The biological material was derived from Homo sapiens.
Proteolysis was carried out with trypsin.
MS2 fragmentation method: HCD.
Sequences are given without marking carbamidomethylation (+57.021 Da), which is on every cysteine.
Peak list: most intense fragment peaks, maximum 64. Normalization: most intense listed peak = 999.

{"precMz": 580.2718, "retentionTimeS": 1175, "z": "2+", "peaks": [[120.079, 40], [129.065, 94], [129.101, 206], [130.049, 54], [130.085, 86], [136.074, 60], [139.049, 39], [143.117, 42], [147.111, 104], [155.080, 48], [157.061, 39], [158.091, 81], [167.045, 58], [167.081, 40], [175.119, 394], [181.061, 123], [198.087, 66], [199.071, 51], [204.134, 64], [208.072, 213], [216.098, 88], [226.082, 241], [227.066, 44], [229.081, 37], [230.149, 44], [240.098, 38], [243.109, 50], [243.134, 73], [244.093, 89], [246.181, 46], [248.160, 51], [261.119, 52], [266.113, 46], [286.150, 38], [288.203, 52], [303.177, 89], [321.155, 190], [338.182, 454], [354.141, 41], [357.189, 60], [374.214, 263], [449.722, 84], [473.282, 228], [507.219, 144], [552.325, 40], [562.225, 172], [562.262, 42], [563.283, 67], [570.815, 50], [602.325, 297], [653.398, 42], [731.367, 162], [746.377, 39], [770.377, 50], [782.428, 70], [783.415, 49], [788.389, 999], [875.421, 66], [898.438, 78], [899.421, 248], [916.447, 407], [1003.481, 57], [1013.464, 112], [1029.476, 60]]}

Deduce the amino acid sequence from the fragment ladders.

Precursor (2+) at m/z 580.2718: neutral mass 1158.529 Da.

y ladder as read from the C-terminus, with water plus a proton (19.018) as the base:
y1 175.119: +156.101 = R
y2 303.177: +128.058 = Q
y3 374.214: +71.037 = A
y4 473.282: +99.068 = V
y5 602.325: +129.043 = E
y6 731.367: +129.042 = E
y7 788.389: +57.022 = G
y8 916.447: +128.058 = Q
y9 1003.481: +87.034 = S
Remainder from the last y ion to MH+: 156.06 = N with the terminal +42.01

The b ladder begins at 1.007 (a proton) and is read from the N-terminus:
b1 157.061: +156.054 = N with the terminal +42.01
b2 244.093: +87.032 = S

The matched peptide reads [Acetyl]-NSQGEEVAQR and has a calculated mass of 1158.527 Da.

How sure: firm
What each peak is:
a1	129.07
b1	157.06
y1-NH3	158.09
y1	175.12
a2	216.10
b2-H2O	226.08
b2-NH3	227.07
b2	244.09
y2-NH3	286.15
y2	303.18
b3-H2O	354.14
y3-NH3	357.19
y3	374.21
y8-H2O^2	449.72
y4	473.28
y5	602.33
y6	731.37
y7-H2O	770.38
y7	788.39
y8-H2O	898.44
y8-NH3	899.42
y8	916.45
y9	1003.48